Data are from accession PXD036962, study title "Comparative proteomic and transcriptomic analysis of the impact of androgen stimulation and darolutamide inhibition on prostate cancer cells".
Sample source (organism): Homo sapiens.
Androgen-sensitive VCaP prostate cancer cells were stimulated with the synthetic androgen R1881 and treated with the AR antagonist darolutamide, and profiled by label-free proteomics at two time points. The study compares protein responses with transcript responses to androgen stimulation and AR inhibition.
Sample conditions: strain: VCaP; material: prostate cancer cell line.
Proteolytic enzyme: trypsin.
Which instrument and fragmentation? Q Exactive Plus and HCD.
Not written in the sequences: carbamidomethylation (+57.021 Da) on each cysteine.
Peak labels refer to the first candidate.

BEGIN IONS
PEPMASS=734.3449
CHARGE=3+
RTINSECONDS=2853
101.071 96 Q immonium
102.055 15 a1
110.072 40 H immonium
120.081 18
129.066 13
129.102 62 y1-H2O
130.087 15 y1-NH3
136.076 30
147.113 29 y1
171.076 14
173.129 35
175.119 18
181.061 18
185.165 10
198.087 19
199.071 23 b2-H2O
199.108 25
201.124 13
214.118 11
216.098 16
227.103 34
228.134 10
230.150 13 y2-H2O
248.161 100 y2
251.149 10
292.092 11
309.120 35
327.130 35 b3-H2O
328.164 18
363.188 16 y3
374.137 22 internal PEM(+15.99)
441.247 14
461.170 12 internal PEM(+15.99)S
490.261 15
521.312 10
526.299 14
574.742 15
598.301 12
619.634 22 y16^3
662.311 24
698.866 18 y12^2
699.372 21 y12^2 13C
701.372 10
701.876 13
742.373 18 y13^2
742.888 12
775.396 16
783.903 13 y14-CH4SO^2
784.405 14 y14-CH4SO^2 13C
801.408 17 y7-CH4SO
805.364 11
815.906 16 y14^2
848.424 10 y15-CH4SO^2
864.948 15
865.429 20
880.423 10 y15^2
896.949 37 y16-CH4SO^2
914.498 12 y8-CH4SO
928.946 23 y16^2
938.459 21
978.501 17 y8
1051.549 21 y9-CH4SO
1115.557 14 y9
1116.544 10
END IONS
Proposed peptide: ESQPEM(+15.99)SPALHLM(+15.99)QNLDTK
Probability correct: 0.99
Mods: oxidation on M6 and oxidation on M13
Chemical formula: C91H149N25O34S2
Precursor error: -0.5 ppm
Matched intensity: 56%
Backbone bonds with an ion: 10 of 18
From protein: Beta/gamma crystallin domain-containing protein 1 (CRYBG1, Q9Y4K1)
Neutral mass: 2200.013 Da